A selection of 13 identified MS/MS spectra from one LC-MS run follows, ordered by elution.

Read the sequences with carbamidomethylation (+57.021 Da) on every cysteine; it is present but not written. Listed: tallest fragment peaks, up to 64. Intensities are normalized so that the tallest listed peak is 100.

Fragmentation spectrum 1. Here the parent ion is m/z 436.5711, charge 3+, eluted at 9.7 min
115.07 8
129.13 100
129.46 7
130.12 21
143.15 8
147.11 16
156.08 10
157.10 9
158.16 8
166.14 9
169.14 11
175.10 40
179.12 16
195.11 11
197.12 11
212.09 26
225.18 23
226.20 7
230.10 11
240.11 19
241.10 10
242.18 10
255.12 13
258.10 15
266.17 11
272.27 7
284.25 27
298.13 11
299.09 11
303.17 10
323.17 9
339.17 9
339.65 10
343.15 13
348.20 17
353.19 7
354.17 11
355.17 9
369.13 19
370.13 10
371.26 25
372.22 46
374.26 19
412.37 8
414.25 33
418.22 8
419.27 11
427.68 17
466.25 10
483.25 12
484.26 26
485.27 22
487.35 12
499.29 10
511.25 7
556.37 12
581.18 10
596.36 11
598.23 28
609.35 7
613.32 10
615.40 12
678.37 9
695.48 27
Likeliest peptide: IKQENPNLSHK
Est. probability: 0.99
Modified residues: none; Chemical formula: C56H94N18O18; Matched intensity: 30%; Cleavages seen: 7 of 10
Peak annotations: {"y1-H2O": 129.13, "y1": 147.11, "b2": 242.18, "y2": 284.25, "y6^2+": 348.20, "y3": 371.26, "y4": 484.26, "b4": 499.29, "y5 or y10^2+": 598.23, "b5": 613.32, "y6": 695.48}

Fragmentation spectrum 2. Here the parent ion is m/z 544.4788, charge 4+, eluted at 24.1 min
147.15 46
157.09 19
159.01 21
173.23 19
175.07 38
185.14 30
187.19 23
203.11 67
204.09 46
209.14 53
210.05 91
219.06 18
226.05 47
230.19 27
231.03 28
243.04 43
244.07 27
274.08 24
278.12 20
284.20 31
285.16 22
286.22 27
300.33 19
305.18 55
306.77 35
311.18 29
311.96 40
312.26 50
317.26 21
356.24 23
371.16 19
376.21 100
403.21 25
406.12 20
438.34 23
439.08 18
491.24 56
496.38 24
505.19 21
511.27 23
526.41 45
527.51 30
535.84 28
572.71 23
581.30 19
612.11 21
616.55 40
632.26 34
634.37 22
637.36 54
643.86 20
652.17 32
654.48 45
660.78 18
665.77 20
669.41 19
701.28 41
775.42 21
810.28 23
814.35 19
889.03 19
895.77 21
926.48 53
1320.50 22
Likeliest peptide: AANKYM(ox)CPCHGSQYDATGK
Est. probability: 0.99
Modified residues: oxidation on M6; Chemical formula: C89H135N27O31S3; Matched intensity: 23%; Cleavages seen: 10 of 18
Peak annotations: {"y1": 147.15, "y2-NH3": 187.19, "y2": 204.09, "y3": 305.18, "y4": 376.21, "y5": 491.24, "y11^2+": 612.11, "y12^2+": 660.78, "y14^2+": 814.35, "y15^2+": 895.77, "y9": 926.48, "y12": 1320.50}

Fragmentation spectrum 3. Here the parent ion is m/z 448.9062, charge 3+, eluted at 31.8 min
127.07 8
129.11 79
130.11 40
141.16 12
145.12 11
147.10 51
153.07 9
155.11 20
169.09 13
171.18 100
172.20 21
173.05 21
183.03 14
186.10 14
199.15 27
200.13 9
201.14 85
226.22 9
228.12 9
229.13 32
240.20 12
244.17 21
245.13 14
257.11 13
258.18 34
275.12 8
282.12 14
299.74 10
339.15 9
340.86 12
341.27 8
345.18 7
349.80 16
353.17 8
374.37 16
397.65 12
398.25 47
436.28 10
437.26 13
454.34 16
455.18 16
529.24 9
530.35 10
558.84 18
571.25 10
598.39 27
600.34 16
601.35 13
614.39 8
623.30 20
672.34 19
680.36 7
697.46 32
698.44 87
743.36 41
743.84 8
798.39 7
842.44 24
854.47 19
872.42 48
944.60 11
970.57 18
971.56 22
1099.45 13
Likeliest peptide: VEATGLREDVQK
Est. probability: 0.99
Modified residues: none; Chemical formula: C56H97N17O21; Matched intensity: 28%; Cleavages seen: 7 of 11
Peak annotations: {"y1-H2O": 129.11, "y1": 147.10, "a2": 201.14, "b2": 229.13, "y2-H2O": 257.11, "y2": 275.12, "b3-H2O": 282.12, "y3": 374.37, "y10^2+": 558.84, "b6": 571.25, "y11-H2O^2+": 614.39, "y11^2+": 623.30, "y8": 944.60, "b9": 971.56}

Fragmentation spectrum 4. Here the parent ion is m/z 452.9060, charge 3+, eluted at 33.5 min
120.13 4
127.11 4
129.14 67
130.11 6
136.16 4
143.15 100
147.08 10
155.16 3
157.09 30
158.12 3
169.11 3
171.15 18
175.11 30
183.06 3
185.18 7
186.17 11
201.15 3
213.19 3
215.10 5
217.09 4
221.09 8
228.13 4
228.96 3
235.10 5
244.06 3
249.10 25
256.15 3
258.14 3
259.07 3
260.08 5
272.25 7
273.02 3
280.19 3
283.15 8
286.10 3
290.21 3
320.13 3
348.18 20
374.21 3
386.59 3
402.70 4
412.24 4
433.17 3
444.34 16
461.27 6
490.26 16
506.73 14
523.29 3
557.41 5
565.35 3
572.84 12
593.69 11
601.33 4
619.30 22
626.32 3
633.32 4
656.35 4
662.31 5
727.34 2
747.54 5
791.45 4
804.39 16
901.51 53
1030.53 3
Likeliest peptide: AVGVEPGKESIDR
Est. probability: 0.99
Modified residues: none; Chemical formula: C57H97N17O21; Matched intensity: 52%; Cleavages seen: 10 of 12
Peak annotations: {"a2": 143.15, "y1-H2O": 157.09, "b2": 171.15, "y1": 175.11, "b3": 228.13, "y2": 290.21, "y6^2+": 374.21, "y7^2+": 402.70, "y4": 490.26, "y9-H2O^2+": 506.73, "y10^2+": 565.35, "y11^2+": 593.69, "y5-H2O": 601.33, "y5": 619.30, "y6": 747.54, "y7": 804.39, "y8": 901.51, "y9": 1030.53}

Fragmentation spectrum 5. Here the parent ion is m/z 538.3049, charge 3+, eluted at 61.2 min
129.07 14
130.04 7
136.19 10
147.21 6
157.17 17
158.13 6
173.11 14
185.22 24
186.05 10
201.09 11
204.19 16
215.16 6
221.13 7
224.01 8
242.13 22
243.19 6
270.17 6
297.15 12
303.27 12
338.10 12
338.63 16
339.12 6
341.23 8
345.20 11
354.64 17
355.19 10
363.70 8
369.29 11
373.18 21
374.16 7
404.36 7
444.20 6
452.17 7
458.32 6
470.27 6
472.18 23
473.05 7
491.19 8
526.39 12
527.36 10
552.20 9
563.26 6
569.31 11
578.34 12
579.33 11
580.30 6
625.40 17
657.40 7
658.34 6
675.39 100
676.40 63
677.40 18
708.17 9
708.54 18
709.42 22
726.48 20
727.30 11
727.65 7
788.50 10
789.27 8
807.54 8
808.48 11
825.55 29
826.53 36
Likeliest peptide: KQPATVTVIPSGMVGK
Est. probability: 0.99
Modified residues: none; Chemical formula: C71H125N19O21S; Matched intensity: 35%; Cleavages seen: 10 of 15
Peak annotations: {"b2^2+ or y1-H2O": 129.07, "y1": 147.21, "y2": 204.19, "y3": 303.27, "b8-H2O^2+": 404.36, "y5": 491.19, "b5": 526.39, "y6": 578.34, "b6": 625.40, "y7-H2O": 657.40, "y7": 675.39, "b7-NH3": 709.42, "b7": 726.48, "b7 iso1": 727.30, "y8": 788.50, "b8-H2O": 807.54, "b8": 825.55}

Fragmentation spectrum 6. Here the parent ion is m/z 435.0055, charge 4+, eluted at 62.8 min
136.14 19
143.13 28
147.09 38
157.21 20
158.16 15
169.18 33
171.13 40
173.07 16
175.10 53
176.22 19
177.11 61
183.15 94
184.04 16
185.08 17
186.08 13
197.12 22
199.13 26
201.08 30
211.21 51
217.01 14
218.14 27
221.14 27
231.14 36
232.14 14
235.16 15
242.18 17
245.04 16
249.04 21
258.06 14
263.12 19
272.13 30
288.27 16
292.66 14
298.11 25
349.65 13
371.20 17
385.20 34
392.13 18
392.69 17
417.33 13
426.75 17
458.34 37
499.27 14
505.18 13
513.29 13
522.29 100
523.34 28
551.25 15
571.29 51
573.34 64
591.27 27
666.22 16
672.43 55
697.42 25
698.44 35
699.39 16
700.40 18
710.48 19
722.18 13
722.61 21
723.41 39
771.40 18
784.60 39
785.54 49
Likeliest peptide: IKEQLMPISPSLKPR
Est. probability: 0.99
Modified residues: none; Chemical formula: C78H137N21O21S; Matched intensity: 13%; Cleavages seen: 8 of 14
Peak annotations: {"y1": 175.10, "b2": 242.18, "y2": 272.13, "b3": 371.20, "y7^2+": 392.69, "b4": 499.27, "y4": 513.29, "y6": 697.42, "y7": 784.60}

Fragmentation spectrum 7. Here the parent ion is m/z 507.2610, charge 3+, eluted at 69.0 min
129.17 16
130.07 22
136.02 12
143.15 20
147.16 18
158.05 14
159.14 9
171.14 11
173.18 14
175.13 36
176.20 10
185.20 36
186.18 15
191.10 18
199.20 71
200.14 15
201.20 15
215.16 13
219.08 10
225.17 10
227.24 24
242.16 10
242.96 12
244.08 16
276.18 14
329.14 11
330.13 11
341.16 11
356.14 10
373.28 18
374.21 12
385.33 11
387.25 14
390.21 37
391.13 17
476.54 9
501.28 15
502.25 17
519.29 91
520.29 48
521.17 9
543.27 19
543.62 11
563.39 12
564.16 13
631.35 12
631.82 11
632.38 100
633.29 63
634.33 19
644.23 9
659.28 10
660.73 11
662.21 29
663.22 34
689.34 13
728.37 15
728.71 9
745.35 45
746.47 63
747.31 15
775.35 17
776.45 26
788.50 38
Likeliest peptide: M(ox)KDGDVLLLENTR
Est. probability: 0.99
Modified residues: oxidation on M1; Chemical formula: C63H110N18O23S; Matched intensity: 29%; Cleavages seen: 6 of 12
Peak annotations: {"y1-NH3": 158.05, "y1": 175.13, "y2 or b2": 276.18, "y3": 390.21, "y4-NH3": 502.25, "y4": 519.29, "y5": 632.38, "b6-H2O": 644.23, "b6": 662.21, "y6": 745.35, "b7": 775.35}

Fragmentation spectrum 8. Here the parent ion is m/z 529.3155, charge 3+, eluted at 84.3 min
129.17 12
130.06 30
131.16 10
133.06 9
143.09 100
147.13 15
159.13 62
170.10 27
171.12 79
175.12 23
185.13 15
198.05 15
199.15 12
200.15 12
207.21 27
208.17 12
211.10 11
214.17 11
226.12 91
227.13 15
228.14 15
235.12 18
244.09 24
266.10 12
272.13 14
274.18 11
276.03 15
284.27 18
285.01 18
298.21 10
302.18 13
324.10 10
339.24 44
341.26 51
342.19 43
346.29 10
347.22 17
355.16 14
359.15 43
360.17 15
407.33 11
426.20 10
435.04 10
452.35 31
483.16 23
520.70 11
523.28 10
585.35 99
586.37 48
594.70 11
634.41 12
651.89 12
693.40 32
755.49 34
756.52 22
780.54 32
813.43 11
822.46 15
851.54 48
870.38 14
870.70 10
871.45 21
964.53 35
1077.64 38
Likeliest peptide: AVLPQLLASPLHQAK
Est. probability: 0.99
Modified residues: none; Chemical formula: C73H124N20O19; Matched intensity: 33%; Cleavages seen: 9 of 14
Peak annotations: {"y1-NH3": 130.06, "a2": 143.09, "y1": 147.13, "b2": 171.12, "y2-H2O": 200.15, "b3-H2O": 266.10, "b3": 284.27, "y3": 346.29, "y6^2+": 347.22, "y8^2+": 426.20, "y4 or y9^2+": 483.16, "prec-H2O^3+": 523.28, "y12^2+": 651.89, "y6": 693.40, "y7": 780.54, "y8": 851.54, "y9": 964.53, "y10": 1077.64}

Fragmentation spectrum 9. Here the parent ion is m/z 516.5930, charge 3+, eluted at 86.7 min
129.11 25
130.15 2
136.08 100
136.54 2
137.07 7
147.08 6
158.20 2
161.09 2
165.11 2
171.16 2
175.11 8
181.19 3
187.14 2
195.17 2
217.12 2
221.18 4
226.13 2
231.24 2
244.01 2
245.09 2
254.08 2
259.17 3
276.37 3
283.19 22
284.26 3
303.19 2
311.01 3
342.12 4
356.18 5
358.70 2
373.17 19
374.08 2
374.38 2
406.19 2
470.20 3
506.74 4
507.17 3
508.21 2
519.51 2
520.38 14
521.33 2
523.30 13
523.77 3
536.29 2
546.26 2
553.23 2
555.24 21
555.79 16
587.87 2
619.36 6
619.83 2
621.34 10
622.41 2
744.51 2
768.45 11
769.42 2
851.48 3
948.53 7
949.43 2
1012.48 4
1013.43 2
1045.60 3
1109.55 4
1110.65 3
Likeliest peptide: YFKPPM(ox)FTFPTR
Est. probability: 0.99
Modified residues: oxidation on M6; Chemical formula: C76H106N16O17S; Matched intensity: 62%; Cleavages seen: 8 of 11
Peak annotations: {"immonium Y": 136.08, "y1": 175.11, "y3^2+": 187.14, "y2-NH3": 259.17, "a2": 283.19, "y3-NH3": 356.18, "y3": 373.17, "y3 iso1": 374.08, "y8^2+": 506.74, "y4": 520.38, "y4 iso1": 521.33, "b4": 536.29, "y9^2+": 555.24, "y10^2+": 619.36, "y5": 621.34, "y5 iso1": 622.41, "y6": 768.45, "y6 iso1": 769.42, "y8": 1012.48, "y8 iso1": 1013.43, "y9": 1109.55, "y9 iso1": 1110.65}

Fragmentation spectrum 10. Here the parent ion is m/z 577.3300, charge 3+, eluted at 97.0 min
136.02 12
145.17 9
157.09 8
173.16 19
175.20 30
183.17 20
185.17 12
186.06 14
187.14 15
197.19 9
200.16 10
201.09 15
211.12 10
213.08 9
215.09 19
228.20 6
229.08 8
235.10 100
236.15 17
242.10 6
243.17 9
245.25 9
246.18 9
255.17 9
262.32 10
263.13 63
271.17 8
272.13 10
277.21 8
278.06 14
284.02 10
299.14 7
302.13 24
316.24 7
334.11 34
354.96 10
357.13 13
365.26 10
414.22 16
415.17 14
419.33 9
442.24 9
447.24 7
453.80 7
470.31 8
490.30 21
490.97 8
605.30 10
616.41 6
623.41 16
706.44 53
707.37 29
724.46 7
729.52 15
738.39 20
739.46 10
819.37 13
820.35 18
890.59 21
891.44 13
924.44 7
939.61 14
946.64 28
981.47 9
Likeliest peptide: LENLGEKPLLSTFLR
Est. probability: 0.90
Modified residues: none; Chemical formula: C79H132N20O23; Matched intensity: 15%; Cleavages seen: 6 of 14
Peak annotations: {"y1-H2O": 157.09, "y1": 175.20, "a2": 215.09, "b2": 243.17, "y2-NH3": 271.17, "b3": 357.13, "b4": 470.31, "y5-H2O": 605.30, "y5": 623.41, "y8": 946.64}

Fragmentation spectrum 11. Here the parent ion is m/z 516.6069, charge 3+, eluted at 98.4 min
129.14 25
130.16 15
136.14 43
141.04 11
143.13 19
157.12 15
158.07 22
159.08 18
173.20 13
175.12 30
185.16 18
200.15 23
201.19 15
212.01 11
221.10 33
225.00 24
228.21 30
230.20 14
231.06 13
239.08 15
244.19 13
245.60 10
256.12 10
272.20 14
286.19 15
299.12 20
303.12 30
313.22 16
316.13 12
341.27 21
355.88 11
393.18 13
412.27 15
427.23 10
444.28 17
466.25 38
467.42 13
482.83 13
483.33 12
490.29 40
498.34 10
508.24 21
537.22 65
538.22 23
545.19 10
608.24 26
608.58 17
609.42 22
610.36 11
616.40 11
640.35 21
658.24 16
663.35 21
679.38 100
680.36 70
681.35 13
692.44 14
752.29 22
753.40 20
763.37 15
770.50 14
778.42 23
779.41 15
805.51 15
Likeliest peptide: GATEAINLVAAAYGAR
Est. probability: 0.99
Modified residues: none; Chemical formula: C67H110N20O22; Matched intensity: 42%; Cleavages seen: 9 of 15
Peak annotations: {"b2": 129.14, "immonium Y": 136.14, "y1-H2O": 157.12, "y1-NH3": 158.07, "y1": 175.12, "y2-H2O": 228.21, "b3": 230.20, "y3-NH3": 286.19, "y3": 303.12, "y4": 466.25, "y4 iso1": 467.42, "y5": 537.22, "y5 iso1": 538.22, "y6": 608.24, "b7-NH3": 640.35, "y7": 679.38, "b8": 770.50, "y8": 778.42, "y8 iso1": 779.41}

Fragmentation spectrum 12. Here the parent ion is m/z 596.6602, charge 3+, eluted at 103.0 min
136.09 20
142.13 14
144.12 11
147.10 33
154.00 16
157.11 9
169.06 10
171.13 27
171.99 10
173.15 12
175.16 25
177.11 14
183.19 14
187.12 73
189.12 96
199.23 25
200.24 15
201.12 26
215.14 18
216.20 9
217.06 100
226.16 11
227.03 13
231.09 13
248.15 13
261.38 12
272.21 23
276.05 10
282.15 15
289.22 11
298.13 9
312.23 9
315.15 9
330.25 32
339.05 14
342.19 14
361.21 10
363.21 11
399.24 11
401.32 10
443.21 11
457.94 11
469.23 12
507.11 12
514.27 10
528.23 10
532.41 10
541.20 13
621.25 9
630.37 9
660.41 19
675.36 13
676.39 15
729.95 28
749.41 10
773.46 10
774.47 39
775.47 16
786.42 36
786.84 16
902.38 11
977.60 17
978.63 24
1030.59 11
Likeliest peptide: SELLDTVQKVEGQLTK
Est. probability: 0.99
Modified residues: none; Chemical formula: C77H134N20O28; Matched intensity: 39%; Cleavages seen: 10 of 15
Peak annotations: {"y1": 147.10, "a2": 189.12, "b2": 217.06, "y2-NH3": 231.09, "y2": 248.15, "b3-H2O": 312.23, "b3": 330.25, "y3": 361.21, "b4": 443.21, "y6": 675.36, "y13^2+": 729.95, "y7": 774.47, "y7 iso1": 775.47, "y14^2+": 786.42, "y8": 902.38, "y9": 1030.59}

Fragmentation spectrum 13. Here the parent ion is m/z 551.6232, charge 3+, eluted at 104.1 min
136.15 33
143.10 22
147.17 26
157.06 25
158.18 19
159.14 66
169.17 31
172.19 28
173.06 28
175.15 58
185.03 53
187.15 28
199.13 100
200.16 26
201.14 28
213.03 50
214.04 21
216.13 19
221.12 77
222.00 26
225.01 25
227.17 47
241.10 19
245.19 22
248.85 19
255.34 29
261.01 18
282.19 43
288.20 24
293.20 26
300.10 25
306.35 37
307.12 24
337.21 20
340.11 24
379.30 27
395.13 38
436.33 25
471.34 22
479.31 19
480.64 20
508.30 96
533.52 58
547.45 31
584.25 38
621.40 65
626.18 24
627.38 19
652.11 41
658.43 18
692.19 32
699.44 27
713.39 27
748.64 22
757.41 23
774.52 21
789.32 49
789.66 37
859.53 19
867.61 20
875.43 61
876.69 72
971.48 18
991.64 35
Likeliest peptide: GGGTVYEISPALSVFR
Est. probability: 0.90
Modified residues: none; Chemical formula: C75H117N19O23; Matched intensity: 22%; Cleavages seen: 7 of 15
Peak annotations: {"immonium Y": 136.15, "y1-H2O": 157.06, "b3": 172.19, "y1": 175.15, "a4": 245.19, "y4": 508.30, "y5": 621.40, "y6": 692.19, "y7": 789.32, "y8": 876.69}

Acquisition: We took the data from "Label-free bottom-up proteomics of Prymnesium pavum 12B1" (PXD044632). The sample material stems from Prymnesium parvum. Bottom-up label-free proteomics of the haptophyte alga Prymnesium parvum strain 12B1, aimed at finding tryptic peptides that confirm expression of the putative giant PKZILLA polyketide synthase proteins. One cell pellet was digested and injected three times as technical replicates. Digest: trypsin. Fragmentation: HCD; instrument: Orbitrap Fusion. The fragment scans are low resolution (about ±0.5 m/z).